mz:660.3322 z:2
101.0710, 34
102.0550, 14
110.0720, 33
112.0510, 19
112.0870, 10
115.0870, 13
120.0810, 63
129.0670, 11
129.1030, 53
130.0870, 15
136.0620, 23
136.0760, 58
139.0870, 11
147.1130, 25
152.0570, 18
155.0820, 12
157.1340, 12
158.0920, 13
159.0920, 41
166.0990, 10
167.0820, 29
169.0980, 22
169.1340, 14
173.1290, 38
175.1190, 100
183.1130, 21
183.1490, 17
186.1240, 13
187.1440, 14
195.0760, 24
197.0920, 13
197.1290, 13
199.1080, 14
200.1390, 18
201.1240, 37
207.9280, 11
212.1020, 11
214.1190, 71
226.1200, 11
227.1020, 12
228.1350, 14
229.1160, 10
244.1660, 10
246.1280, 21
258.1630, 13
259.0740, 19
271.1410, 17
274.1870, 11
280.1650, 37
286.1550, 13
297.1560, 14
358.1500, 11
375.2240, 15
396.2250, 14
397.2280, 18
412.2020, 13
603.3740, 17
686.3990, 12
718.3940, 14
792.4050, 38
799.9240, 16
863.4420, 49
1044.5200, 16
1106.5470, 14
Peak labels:
Q immonium: 101.07
R-NH3 immonium: 112.09
y1-NH3: 158.09
W immonium: 159.09
y1: 175.12
a2: 186.12
b2-NH3: 197.09
b2: 214.12
b3: 271.14
int(NGW): 358.15
y7: 792.41
y8: 863.44
y10: 1106.55
Matches: {"VNGWAGTQSIMR": "90%"}
Chemical formula: C56H90N18O17S; Theoretical neutral mass: 1318.6452 Da; Error: +3.5 ppm; Neutral mass: 1318.650 Da; Order not fixed by the main ion series: V1-N2, G6-M11

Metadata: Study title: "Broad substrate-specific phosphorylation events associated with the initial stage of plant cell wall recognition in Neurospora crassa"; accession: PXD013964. Sample: Neurospora crassa. The peptides come from proteins digested with trypsin. Measured on Q Exactive.